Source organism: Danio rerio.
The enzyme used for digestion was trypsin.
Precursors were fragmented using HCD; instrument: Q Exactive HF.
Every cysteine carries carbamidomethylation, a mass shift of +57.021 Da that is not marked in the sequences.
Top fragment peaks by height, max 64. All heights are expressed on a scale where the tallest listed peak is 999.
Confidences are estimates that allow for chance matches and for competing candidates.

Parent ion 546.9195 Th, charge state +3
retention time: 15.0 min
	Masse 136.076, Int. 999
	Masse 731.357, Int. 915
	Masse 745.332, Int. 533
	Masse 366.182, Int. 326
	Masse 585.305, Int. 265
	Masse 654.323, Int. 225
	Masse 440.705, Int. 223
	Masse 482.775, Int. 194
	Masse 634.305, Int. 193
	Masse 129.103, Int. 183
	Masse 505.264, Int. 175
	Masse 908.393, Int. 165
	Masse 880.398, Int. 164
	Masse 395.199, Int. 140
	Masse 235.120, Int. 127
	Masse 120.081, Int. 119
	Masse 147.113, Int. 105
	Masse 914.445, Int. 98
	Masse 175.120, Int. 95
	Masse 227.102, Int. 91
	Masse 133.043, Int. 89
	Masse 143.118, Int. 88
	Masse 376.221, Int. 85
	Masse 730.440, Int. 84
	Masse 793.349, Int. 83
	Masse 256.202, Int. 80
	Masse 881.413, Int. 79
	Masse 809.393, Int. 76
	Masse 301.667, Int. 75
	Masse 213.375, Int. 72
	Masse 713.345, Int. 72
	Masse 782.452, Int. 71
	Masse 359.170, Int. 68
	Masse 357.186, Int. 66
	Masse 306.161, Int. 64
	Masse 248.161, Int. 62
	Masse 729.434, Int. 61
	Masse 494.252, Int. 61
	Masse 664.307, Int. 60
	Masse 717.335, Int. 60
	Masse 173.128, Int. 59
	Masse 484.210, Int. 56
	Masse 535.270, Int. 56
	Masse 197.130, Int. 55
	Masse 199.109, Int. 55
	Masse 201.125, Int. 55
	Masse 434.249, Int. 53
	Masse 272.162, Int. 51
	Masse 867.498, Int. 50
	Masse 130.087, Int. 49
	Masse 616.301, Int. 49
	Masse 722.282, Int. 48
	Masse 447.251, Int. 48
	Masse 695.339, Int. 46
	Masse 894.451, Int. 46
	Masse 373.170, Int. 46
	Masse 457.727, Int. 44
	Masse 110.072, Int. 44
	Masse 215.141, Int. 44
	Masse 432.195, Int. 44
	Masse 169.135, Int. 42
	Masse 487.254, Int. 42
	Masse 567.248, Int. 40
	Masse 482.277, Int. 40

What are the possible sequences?
AERIDCYPEEGATK - near certain, 99%

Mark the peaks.
y1: 147.113
y2: 248.161
y4: 376.221
y5: 505.264
y6: 634.305
y7: 731.357
y7++: 366.182
b3: 357.186
b5: 585.305
b6: 745.332
b6++: 373.170
b7: 908.393
y1-H2O: 129.103
y1-NH3: 130.087
y5-H2O: 487.254
y6-H2O: 616.301
y7-H2O: 713.345
a6: 717.335
a7: 880.398
int. PE-CO: 199.109
int. PE: 227.102
C(cam) immonium: 133.043
Y immonium: 136.076

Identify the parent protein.
Sucrase-isomaltase, intestinal (si, A0AC58HWA7), residues 923 to 936.

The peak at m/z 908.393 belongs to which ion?
m/z 908.393, ion b7, the first 7 residues (AERIDCY), charge 1+.

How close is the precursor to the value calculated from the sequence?
The m/z should be 546.9191 in theory, so the error is +0.7 ppm.